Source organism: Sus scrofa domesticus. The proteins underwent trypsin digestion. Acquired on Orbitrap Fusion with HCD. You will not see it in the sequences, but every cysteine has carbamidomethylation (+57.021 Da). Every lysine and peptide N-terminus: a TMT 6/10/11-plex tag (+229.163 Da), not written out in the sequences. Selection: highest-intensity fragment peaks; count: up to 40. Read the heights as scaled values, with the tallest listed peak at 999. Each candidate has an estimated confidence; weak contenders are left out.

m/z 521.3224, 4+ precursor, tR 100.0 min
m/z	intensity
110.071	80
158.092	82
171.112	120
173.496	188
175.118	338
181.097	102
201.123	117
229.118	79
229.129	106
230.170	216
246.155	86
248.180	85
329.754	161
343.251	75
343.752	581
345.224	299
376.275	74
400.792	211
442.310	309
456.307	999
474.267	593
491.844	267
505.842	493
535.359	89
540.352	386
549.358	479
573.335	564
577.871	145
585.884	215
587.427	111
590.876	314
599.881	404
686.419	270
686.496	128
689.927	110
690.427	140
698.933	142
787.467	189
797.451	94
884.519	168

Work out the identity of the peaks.
175.118 -> y1, 246.155 -> y2, 345.224 -> y3, 474.267 -> y4, 573.335 -> y5, 686.419 -> y6, 787.467 -> y7, 884.519 -> y8, 587.427 -> b1, 686.496 -> b2, 343.752 -> b2++, 456.307 -> b4++, 505.842 -> b5++, 549.358 -> b6++, 599.881 -> b7++, 698.933 -> b9++, 158.092 -> y1-NH3, 229.129 -> y2-NH3, 540.352 -> b6-H2O++, 590.876 -> b7-H2O++, 689.927 -> b9-H2O++, 171.112 -> internal-VA, 201.123 -> internal-VE-CO, 229.118 -> internal-VE, 230.170 -> whole tag, 690.427 -> b9-H2O++ isotope

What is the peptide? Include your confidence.
KVPQVSTPTLVEVAR
Probability correct: 0.99

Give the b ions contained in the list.
b1, b2, b4, b5, b6, b7 and b9.

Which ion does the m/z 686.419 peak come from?
m/z 686.419 is y6: the last 6 residues (LVEVAR), charge 1+.

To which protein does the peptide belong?
Albumin (ALB, P08835), residues 437 to 451; the same sequence is also encoded elsewhere (other genes: 25).

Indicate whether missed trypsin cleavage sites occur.
Yes, 1; the enzyme did not cut after K1.